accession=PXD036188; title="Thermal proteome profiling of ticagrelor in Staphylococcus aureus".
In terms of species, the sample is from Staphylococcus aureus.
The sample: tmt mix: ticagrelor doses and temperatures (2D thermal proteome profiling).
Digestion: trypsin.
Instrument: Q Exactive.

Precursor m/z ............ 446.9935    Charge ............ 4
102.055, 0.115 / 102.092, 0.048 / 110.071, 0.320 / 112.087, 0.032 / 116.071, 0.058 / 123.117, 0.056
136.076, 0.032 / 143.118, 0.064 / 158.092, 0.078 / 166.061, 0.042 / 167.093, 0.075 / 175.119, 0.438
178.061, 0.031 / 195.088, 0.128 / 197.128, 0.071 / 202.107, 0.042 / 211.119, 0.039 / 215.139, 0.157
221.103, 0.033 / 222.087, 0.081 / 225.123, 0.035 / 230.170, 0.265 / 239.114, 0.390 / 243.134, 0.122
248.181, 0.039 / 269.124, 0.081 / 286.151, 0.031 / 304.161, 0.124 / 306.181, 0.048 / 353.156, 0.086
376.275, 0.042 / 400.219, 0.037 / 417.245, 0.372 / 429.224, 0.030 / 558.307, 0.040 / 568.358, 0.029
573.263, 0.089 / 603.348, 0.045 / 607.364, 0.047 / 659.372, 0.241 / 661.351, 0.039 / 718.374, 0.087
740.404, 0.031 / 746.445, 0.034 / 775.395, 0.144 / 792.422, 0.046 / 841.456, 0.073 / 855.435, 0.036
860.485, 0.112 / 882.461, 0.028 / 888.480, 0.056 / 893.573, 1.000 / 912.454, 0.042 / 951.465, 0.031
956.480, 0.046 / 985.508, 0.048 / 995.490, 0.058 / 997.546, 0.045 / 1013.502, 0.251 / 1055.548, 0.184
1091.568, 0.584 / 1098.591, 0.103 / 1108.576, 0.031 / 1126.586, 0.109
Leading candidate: THNMK[+229.1629]DGIIELER
Posterior probability: 99%
Competing matches: none
PTMs: a TMT 6/10/11-plex tag on K5
Molecular formula: C73[13C]4H130N21[15N]O24S
Precursor mass error: -0.3 ppm
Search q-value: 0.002
Protein match: Pyruvate kinase (pyk, Q99TG5)
Location: 74-86
Protein's organism: Staphylococcus aureus
Precursor neutral mass: 1783.945 Da
Identified fragments:
  102.055 E immonium
  110.071 H immonium
  112.087 R-NH3 immonium
  158.092 y1-NH3
  175.119 y1
  211.119 a2
  221.103 b2-H2O
  230.170 cleaved tag
  239.114 b2
  286.151 y2-H2O
  304.161 y2
  353.156 b3
  400.219 y3-NH3
  417.245 y3
  603.348 NMK[+229.1629] internal
  659.372 y5
  661.351 MK[+229.1629]DG internal
  718.374 NMK[+229.1629]D internal
  740.404 HNMK[+229.1629] internal
  841.456 b5
  956.480 b6
  985.508 a7
  995.490 b7-H2O
  1013.502 b7
  1098.591 a8
  1108.576 b8-H2O
  1126.586 b8